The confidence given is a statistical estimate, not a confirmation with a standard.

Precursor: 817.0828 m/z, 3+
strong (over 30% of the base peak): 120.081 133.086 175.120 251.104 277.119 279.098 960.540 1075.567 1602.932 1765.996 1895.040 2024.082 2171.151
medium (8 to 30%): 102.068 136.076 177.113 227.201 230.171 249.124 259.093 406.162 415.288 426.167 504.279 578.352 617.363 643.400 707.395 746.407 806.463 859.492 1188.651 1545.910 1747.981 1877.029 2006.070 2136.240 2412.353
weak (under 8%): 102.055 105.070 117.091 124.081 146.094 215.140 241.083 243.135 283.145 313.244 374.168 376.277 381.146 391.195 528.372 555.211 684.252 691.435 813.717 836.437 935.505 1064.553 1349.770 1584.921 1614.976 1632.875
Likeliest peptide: DYFEEYGK[TMT6plex]IDTIEIITDR
Confidence: 0.99
Other candidates: none
Mods: a TMT 6/10/11-plex tag on K8
Molecular formula: C108[13C]4H170N23[15N]O37
Calculated monoisotopic mass: 2448.2263 Da
Precursor mass error: +0.1 ppm
Explained intensity: 86%
Bond coverage: 15 of 17
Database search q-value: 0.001
Source protein: Heterogeneous nuclear ribonucleoproteins A2/B1 (HNRNPA2B1, P22626)
Protein positions: 130-147
Organism: Homo sapiens
Order not fixed by the main ion series: D1-Y2, T16-D17
Fragment matches: y_1 = 175.12, y_3 = 391.20, y_4 = 504.28, y_5 = 617.36, y_6 = 746.41, y_7 = 859.49, y_8 = 960.54, y_9 = 1075.57, y_10 = 1188.65, y_11 = 1545.91, y_12 = 1602.93, y_13 = 1766.00, y_14 = 1895.04, y_15 = 2024.08, y_16 = 2171.15, b_2 = 279.10, b_3 = 426.17, b_4 = 555.21, b_5 = 684.25, y_3-NH3 = 374.17, y_12-H2O = 1584.92, y_13-H2O = 1747.98, y_14-H2O = 1877.03, y_15-H2O = 2006.07, a_2 = 251.10, int(TI) = 215.14, int(EE-H2O) = 241.08, int(IE) = 243.14, int(FE-CO) = 249.12, int(EE) = 259.09, int(FE) = 277.12, int(FEE) = 406.16, int(GK[TMT6plex]) = 415.29, int(GK[TMT6plex]I) = 528.37, int(YGK[TMT6plex]) = 578.35, int(GK[TMT6plex]ID) = 643.40, int(YGK[TMT6plex]I) = 691.44, int(EYGK[TMT6plex]) = 707.40, imm E = 102.06, imm F = 120.08, imm Y = 136.08, cleaved tag = 230.17

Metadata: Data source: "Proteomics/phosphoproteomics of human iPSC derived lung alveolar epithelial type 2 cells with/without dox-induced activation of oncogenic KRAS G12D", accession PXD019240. Sample organism: Homo sapiens. Experimental condition: strain: iPSC line with NKX2-1 GFP and SFTPC tdTomato reporters; material: iPSC-derived alveolar epithelial type 2 cells; genotype: doxycycline-inducible KRAS G12D in AAVS1; extract: whole proteome; tmt mix: doxycycline vs vehicle. The protease used was trypsin. The experiment used Q Exactive HF-X as its mass spectrometer. Peaks come from MaxQuant's processed lists, in which most multiply charged fragments are given as 1+.